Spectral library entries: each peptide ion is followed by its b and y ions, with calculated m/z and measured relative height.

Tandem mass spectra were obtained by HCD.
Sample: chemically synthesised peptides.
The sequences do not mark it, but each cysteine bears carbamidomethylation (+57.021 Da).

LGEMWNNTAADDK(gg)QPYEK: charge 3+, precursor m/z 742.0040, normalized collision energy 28
147.113; 110 <y1>
171.113; 360 <b2>
276.155; 130 <y2>
300.155; 509 <b3>
431.196; 140 <b4>
439.219; 40 <y3>
453.738; 60 <y6^2>
511.251; 40 <y7^2>
536.271; 999 <y4>
568.765; 60 <y8^2>
604.283; 100 <y9^2>
617.275; 90 <b5>
639.802; 60 <y10^2>
664.330; 130 <y5>
690.326; 80 <y11^2>
731.318; 40 <b6>
747.347; 170 <y12^2>
804.368; 250 <y13^2>
845.361; 40 <b7>
897.408; 410 <y14^2>
906.468; 120 <y6>
962.928; 230 <y15^2>
1017.446; 20 <b9>
1021.495; 150 <y7>
1027.450; 70 <y16^2>
1055.960; 250 <y17^2>
1136.522; 270 <y8>
1207.559; 380 <y9>
1278.596; 290 <y10>
1379.644; 130 <y11>
1493.687; 80 <y12>
1607.730; 40 <y13>

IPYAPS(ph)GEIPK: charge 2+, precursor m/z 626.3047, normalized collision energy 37
147.113; 200 <y1>
211.144; 230 <b2>
244.166; 999 <y2>
357.250; 100 <y3>
374.207; 80 <b3>
404.186; 70 <y7^2>
439.705; 30 <y8^2>
445.245; 110 <b4>
543.314; 130 <y5>
569.763; 30 <y10^2>
807.365; 60 <y7>
878.402; 90 <y8>
895.360; 50 <b8>

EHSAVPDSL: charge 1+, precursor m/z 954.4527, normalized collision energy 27
267.109; 130 <b2>
354.141; 70 <b3>
425.178; 370 <b4>
431.214; 190 <y4>
524.246; 999 <b5>
530.282; 80 <y5>
736.326; 40 <b7>

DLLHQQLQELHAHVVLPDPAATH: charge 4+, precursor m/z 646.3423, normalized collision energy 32
156.077; 559 <y1>
229.118; 120 <b2>
240.134; 150 <b4^2>
248.629; 270 <y5^2>
257.124; 360 <y2>
328.162; 200 <y3>
354.669; 230 <y7^2>
368.193; 20 <b6^2>
399.199; 130 <y4>
411.211; 30 <y8^2>
479.261; 180 <b4>
488.764; 10 <b8^2>
496.251; 999 <y5>
521.939; 40 <b13^3>
554.962; 10 <b14^3>
607.320; 100 <b5>
611.278; 120 <y6>
678.357; 110 <b11^2>
708.331; 330 <y7>
713.875; 170 <b12^2>
735.378; 130 <b6>
782.405; 380 <b13^2>
821.415; 50 <y8>
831.939; 130 <b14^2>
848.462; 60 <b7>
881.473; 60 <b15^2>
976.521; 30 <b8>
1105.564; 50 <b9>
1156.611; 10 <y11>
1218.648; 30 <b10>

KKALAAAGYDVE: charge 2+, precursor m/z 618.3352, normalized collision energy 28
148.060; 370 <y1>
247.129; 350 <y2>
257.197; 40 <b2>
328.234; 40 <b3>
362.156; 40 <y3>
437.761; 40 <b9^2>
441.318; 90 <b4>
495.274; 999 <b10^2>
512.355; 130 <b5>
525.219; 10 <y4>
544.809; 500 <b11^2>
582.241; 20 <y5>
583.393; 150 <b6>
653.278; 30 <y6>
654.430; 180 <b7>
711.451; 100 <b8>
724.315; 30 <y7>
795.352; 20 <y8>
874.515; 140 <b9>
989.541; 619 <b10>
1088.610; 190 <b11>
1107.568; 20 <y11>

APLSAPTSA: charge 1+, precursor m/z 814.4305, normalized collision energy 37
169.097; 789 <b2>
177.087; 160 <y2>
278.135; 240 <y3>
282.181; 260 <b3>
369.213; 599 <b4>
375.187; 999 <y4>
440.250; 120 <b5>
446.225; 130 <y5>
743.393; 30 <y8>

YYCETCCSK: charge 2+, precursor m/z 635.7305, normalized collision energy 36
147.113; 50 <y1>
234.145; 180 <y2>
327.134; 220 <b2>
394.175; 430 <y3>
554.206; 559 <y4>
655.254; 749 <y5>
784.296; 480 <y6>
944.327; 999 <y7>
1107.390; 290 <y8>

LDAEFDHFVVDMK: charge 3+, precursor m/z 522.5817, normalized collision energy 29
147.113; 400 <y1>
229.118; 420 <b2>
278.153; 999 <y2>
300.155; 40 <b3>
393.180; 160 <y3>
438.226; 70 <y7^2>
492.249; 120 <y4>
495.739; 60 <y8^2>
569.273; 240 <y9^2>
591.317; 100 <y5>
633.795; 170 <y10^2>
669.313; 739 <y11^2>
726.827; 879 <y12^2>
738.385; 130 <y6>
875.444; 140 <y7>
990.471; 120 <y8>
1137.540; 80 <y9>

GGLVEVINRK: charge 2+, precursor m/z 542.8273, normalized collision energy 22
147.113; 60 <y1>
228.134; 599 <b3>
303.214; 50 <y2>
327.203; 350 <b4>
379.730; 130 <y6^2>
417.257; 230 <y3>
429.264; 649 <y7^2>
456.245; 240 <b5>
469.775; 70 <b9^2>
485.806; 200 <y8^2>
514.317; 100 <y9^2>
530.341; 500 <y4>
555.314; 220 <b6>
629.409; 549 <y5>
668.398; 70 <b7>
758.452; 999 <y6>
857.520; 170 <y7>
938.542; 90 <b9>

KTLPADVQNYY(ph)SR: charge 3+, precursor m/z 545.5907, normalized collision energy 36
175.119; 240 <y1>
220.647; 20 <b4^2>
230.150; 40 <b2>
262.151; 290 <y2>
313.679; 20 <b6^2>
334.626; 70 <y4^2>
343.234; 250 <b3>
440.287; 20 <b4>
505.181; 639 <y3>
511.324; 90 <b5>
626.351; 999 <b6>
668.244; 569 <y4>
725.419; 150 <b7>
782.287; 829 <y5>
853.478; 50 <b8>
967.521; 20 <b9>
1009.414; 20 <y7>
1124.441; 10 <y8>
1195.478; 20 <y9>

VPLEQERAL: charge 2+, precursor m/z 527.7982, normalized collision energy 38
132.102; 20 <y1>
197.128; 150 <b2>
203.139; 20 <y2>
310.213; 20 <b3>
359.240; 120 <y3>
439.255; 10 <b4>
478.264; 350 <y8^2>
488.283; 120 <y4>
616.341; 390 <y5>
745.384; 999 <y6>
858.468; 839 <y7>
955.521; 260 <y8>